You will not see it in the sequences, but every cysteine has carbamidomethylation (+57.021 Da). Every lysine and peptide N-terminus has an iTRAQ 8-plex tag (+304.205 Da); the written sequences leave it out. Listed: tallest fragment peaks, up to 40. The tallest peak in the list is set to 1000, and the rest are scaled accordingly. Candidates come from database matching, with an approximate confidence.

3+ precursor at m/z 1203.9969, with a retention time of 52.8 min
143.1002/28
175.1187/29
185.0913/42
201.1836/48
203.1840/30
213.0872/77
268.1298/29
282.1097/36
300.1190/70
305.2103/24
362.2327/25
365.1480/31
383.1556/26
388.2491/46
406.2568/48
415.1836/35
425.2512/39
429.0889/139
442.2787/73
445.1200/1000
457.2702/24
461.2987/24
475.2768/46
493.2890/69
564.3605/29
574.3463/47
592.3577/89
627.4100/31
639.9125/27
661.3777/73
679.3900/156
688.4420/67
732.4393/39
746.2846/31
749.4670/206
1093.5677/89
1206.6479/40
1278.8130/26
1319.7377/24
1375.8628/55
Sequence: TSVSPSTELLPDSTSEEVAPPKPPLPGIR [strong, 90%]
Elemental formula: C146[13C]14H265N39[15N]2O52 | Matched intensity: 52% | Bond coverage: 12 of 28
Marked peaks: 175.12 y1, 185.09 int SP, 213.09 int PD, 282.11 int PDS-H2O, 300.12 int PDS, 305.21 cleaved tag, 406.26 b1, 415.18 int PSTE, 425.25 y4-NH3, 442.28 y4, 457.27 int TELL, 475.28 b2-H2O, 493.29 b2, 564.36 a3, 574.35 b3-H2O, 592.36 b3, 627.41 int PPK, 639.91 y9²⁺, 661.38 b4-H2O, 679.39 b4, 688.44 y10²⁺, 732.44 y7-NH3, 749.47 y7, 1093.57 b8, 1206.65 b9, 1278.81 y9, 1319.74 b10, 1375.86 y10

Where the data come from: The sample was taken from Rattus rattus. Conditions of this sample: material: INS-1E insulinoma cells; strain: INS-1E. Peptides were generated by digestion with trypsin. MS instrument: LTQ Orbitrap Velos | fragmentation: HCD.